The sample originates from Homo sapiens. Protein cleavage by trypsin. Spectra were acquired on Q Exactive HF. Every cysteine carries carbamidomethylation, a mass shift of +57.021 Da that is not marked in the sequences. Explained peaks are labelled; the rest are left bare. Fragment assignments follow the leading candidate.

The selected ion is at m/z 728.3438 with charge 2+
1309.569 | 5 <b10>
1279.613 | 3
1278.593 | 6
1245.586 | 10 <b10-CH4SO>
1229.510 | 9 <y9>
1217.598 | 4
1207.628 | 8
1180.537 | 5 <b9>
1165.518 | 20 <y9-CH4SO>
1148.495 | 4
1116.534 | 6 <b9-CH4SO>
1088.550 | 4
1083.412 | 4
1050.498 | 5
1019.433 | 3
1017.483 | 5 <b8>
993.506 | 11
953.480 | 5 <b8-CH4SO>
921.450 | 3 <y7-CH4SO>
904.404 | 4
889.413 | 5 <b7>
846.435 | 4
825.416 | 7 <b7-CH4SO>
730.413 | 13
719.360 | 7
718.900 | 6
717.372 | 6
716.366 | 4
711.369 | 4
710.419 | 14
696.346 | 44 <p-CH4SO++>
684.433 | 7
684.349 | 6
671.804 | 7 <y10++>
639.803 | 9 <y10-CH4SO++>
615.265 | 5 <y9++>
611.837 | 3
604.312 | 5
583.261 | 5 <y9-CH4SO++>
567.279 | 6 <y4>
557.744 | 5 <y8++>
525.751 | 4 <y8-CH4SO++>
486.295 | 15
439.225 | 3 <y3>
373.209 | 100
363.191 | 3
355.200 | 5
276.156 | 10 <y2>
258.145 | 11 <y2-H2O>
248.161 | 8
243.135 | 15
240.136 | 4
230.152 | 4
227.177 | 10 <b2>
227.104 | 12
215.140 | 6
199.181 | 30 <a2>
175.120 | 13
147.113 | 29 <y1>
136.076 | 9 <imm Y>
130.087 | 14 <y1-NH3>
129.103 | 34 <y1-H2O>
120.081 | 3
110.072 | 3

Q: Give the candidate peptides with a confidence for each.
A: ILN[+0.9840]EM[+15.9949]RDQYEK
Confidence: 98%